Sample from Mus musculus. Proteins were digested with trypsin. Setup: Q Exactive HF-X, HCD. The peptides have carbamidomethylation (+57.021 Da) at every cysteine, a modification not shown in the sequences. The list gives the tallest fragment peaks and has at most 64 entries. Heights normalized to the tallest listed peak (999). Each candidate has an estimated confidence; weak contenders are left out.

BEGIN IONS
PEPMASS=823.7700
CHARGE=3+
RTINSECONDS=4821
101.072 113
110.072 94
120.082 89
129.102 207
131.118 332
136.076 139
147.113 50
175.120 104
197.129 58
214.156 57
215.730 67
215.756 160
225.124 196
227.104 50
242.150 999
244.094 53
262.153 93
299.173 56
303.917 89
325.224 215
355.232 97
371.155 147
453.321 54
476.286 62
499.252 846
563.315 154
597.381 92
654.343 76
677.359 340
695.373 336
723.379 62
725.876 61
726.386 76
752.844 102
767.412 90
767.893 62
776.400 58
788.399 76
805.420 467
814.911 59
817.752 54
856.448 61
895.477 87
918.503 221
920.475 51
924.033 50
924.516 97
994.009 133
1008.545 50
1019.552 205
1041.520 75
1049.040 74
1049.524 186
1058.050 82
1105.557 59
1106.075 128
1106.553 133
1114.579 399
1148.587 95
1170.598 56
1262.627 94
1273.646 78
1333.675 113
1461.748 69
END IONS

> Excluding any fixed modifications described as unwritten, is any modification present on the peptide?
Modifications to report: none.

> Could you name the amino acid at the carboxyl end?
That is arginine (R).

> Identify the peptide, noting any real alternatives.
LQIQFQHLQANETLQNSTLSR (confidence 99%)

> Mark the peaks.
242.150: b2; 805.420: y7; 1114.579: y19++; 677.359: y6; 918.503: y8; 1019.552: y9; 225.124: b2-NH3; 1049.524: y18-NH3++; 563.315: y5; 994.009: y17++; 1106.075: y19-NH3++; 1333.675: y12; 101.072: Imm-Q; 175.120: y1; 355.232: b3; 1148.587: y10; 110.072: Imm-H; 1262.627: y11; 262.153: y2; 120.082: Imm-F; 895.477: b7; 1058.050: y18++; 788.399: y7-NH3; 1049.040: y18-H2O++; 1461.748: y13; 767.893: b13-NH3++; 476.286: y4; 856.448: y15++; 725.876: b12++; 1105.557: y19-H2O++; 776.400: b13++; 214.156: a2; 817.752: prec-H2O+++; 244.094: internal NE; 920.475: y16++

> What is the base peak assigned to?
The signal at m/z 242.150 is annotated b2: the first 2 residues (LQ), charge 1+.